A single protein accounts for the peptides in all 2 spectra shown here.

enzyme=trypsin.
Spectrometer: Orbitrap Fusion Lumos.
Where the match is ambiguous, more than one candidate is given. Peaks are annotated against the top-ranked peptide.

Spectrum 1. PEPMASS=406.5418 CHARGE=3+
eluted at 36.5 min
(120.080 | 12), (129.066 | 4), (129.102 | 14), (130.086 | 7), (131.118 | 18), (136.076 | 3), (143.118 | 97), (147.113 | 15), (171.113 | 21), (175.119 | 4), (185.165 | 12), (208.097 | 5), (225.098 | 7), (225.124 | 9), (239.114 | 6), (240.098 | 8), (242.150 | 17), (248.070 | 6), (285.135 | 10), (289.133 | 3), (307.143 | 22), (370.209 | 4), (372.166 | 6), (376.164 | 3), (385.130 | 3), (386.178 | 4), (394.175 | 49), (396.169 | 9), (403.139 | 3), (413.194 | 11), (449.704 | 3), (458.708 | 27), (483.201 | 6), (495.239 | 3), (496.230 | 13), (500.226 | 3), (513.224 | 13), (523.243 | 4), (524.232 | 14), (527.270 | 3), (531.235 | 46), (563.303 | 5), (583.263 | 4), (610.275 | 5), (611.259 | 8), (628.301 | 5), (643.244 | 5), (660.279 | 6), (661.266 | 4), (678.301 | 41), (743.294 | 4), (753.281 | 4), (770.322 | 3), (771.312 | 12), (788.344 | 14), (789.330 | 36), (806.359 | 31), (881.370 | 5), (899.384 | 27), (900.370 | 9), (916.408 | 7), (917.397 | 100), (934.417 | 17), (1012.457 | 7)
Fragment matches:
m/z 147.113: y1
m/z 307.143: y2
m/z 394.175: y3
m/z 531.235: y4
m/z 678.301: y5
m/z 806.359: y6
m/z 934.417: y7
m/z 171.113: b2
m/z 129.102: y1-H2O
m/z 130.086: y1-NH3
m/z 289.133: y2-H2O
m/z 376.164: y3-H2O
m/z 513.224: y4-H2O
m/z 788.344: y6-H2O
m/z 789.330: y6-NH3
m/z 916.408: y7-H2O
m/z 917.397: y7-NH3
m/z 458.708: y7-H2O++
m/z 143.118: a2
m/z 225.098: int(HS)
m/z 242.150: int(IQ)
m/z 248.070: int(SC[+57.0215])
m/z 285.135: int(FH)
m/z 370.209: int(IQQ)
m/z 372.166: int(FHS)
m/z 385.130: int(HSC[+57.0215])
m/z 413.194: int(QFH)
m/z 500.226: int(QFHS)
m/z 120.080: imm. F
Candidate: AVIQQFHSC[+57.0215]K (99%)

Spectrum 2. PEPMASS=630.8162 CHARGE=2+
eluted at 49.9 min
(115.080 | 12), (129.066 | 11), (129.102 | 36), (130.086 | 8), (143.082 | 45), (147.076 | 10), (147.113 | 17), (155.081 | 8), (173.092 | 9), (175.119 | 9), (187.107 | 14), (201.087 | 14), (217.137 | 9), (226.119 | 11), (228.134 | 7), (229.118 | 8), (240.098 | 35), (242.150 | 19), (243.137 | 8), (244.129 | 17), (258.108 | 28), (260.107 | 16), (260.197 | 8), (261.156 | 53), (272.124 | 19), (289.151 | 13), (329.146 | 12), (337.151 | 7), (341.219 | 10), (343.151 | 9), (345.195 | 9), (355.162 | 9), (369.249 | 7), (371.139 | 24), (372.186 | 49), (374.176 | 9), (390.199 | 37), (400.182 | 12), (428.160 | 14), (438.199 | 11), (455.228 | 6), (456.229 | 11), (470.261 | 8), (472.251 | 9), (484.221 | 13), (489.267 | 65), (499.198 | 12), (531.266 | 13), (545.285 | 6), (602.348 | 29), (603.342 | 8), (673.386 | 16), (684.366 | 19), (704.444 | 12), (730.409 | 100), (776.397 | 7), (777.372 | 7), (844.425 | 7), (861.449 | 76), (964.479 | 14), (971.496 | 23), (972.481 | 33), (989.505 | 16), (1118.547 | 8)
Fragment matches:
m/z 147.113: y1
m/z 261.156: y2
m/z 390.199: y3
m/z 489.267: y4
m/z 602.348: y5
m/z 673.386: y6
m/z 730.409: y7
m/z 861.449: y8
m/z 989.505: y9
m/z 1118.547: y10
m/z 143.082: b2
m/z 272.124: b3
m/z 400.182: b4
m/z 129.102: y1-H2O
m/z 130.086: y1-NH3
m/z 372.186: y3-H2O
m/z 844.425: y8-NH3
m/z 971.496: y9-H2O
m/z 972.481: y9-NH3
m/z 244.129: a3
m/z 129.066: int(GA)
m/z 173.092: int(AE-CO)
m/z 201.087: int(AE)
m/z 229.118: int(VE)
m/z 240.098: int(EQ-H2O)
m/z 242.150: int(GAI)
m/z 258.108: int(EQ)
m/z 260.107: int(QM)
m/z 329.146: int(AEQ)
m/z 341.219: int(GAIV)
Candidate: AAEQMGAIVENK (99%)

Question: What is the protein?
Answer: DJ-1/PfpI domain-containing protein (g.25156, A0A1B6FG62, Cuerna arida).

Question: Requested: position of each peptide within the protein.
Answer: AVIQQFHSCK (44-53), AAEQMGAIVENK (95-106).

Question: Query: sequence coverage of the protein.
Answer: 22/154 residues (14%).